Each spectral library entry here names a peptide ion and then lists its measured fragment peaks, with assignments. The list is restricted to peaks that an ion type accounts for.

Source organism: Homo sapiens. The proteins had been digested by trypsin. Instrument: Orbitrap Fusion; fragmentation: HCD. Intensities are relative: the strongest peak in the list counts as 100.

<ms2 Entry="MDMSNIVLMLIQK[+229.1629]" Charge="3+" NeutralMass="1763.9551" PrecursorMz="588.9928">
<mzs>104.05 217.14 230.17 244.16 245.13 247.07 252.67 315.17 376.28 414.23 486.32 487.31 504.33 617.42 664.28 692.27 730.50 774.32 791.34 861.55 887.40 904.43 974.63 1035.47</mzs>
<intensities>14 5 21 5 6 5 4 4 78 4 7 20 100 51 5 15 18 5 13 13 6 15 10 6</intensities>
<assignment>"Imm-M" "int. LM-CO" "tag ion" "y2-NH3²⁺" "int. LM" "b2" "y2²⁺" "int. SNI" "y1" "int. SNIV" "y2-H2O" "y2-NH3" "y2" "y3" "a6" "b6" "y4" "b7-NH3" "b7" "y5" "b8-NH3" "b8" "y6" "b9"</assignment>
</ms2>
Assignment confidence: near certain

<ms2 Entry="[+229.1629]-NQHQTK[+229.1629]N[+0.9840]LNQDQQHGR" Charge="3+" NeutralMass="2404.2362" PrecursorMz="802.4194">
<mzs>175.12 230.17 232.14 344.21 369.20 472.27 497.26 598.35 608.29 609.33 625.32 647.35 655.86 712.41 737.39 740.34 769.43 796.42 796.75 833.46 834.94 838.44 890.97 898.96 955.00 967.50 982.45 1019.02 1023.01 1031.52 1078.51 1095.53 1107.55 1192.55 1193.54 1210.55</mzs>
<intensities>5 11 4 6 4 7 3 15 3 6 33 5 100 4 6 3 3 13 50 2 4 3 30 5 3 7 7 4 2 3 5 76 3 3 4 15</intensities>
<assignment>"y1" "tag ion" "y2" "b1" "y3" "b2" "y4" "b6²⁺" "y5-NH3" "b3" "y5" "b7-NH3²⁺" "b7²⁺" "b8²⁺" "b4" "y6" "b9²⁺" "precursor-H2O³⁺" "precursor-NH3³⁺" "b10²⁺" "y12²⁺" "b5" "b11²⁺" "y13²⁺" "b12²⁺" "y14²⁺" "y8" "b13²⁺" "y15-NH3²⁺" "y15²⁺" "y9-NH3" "y9" "b15-NH3²⁺" "y10-H2O" "y10-NH3" "y10"</assignment>
</ms2>
Assignment confidence: near certain